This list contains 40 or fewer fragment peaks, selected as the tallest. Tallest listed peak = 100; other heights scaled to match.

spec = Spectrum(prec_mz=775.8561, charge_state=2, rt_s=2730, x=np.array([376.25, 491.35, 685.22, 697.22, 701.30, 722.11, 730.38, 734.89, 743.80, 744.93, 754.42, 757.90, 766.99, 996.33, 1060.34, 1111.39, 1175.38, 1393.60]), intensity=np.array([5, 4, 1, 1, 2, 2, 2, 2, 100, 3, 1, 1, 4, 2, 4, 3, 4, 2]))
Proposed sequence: [TMT6plex]-C[Carbamidomethyl]FC[Carbamidomethyl]M[Oxidation]TDDK[TMT6plex] (85%)
Modified residues: a TMT 6/10/11-plex tag on the N-terminus, carbamidomethylation on C1, carbamidomethylation on C3, oxidation on M4 and a TMT 6/10/11-plex tag on K8 | Molecular formula: C58[13C]8H105N13[15N]2O21S3 | Calculated monoisotopic mass: 1549.6981 Da | Bonds covered: 3 of 7 | Neutral mass: 1549.698 Da | Order taken from the database: C1-C3, M4-D6
Interpreted peaks: {"376.25": "y1 +K[TMT6plex]", "491.35": "y2 +D", "697.22": "b3 +[TMT6plex]-C[Carbamidomethyl]FC[Carbamidomethyl]", "1060.34": "b6 +M[Oxidation]TD", "1175.38": "b7 +D", "996.33": "y6-H2O", "766.99": "precursor-H2O++"}

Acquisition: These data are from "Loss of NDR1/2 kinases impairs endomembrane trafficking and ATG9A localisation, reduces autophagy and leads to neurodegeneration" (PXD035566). organism=Mus musculus. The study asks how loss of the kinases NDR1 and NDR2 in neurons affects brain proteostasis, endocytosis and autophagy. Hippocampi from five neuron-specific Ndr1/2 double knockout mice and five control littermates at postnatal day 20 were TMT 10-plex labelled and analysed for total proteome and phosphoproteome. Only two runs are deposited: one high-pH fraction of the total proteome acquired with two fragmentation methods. Experimental condition: strain: C57BL/6J background; material: hippocampus; time: postnatal day 20; extract: total proteome (phospho-enrichment flow-through), high-pH reversed-phase fraction; tmt mix: 5 control and 5 Ndr1/2 double knockout hippocampi; fraction: high-pH fraction 4. Proteins were digested with trypsin. Data were collected with CID fragmentation on Orbitrap Eclipse. Fragments were measured at unit resolution, so match them within 0.5 m/z.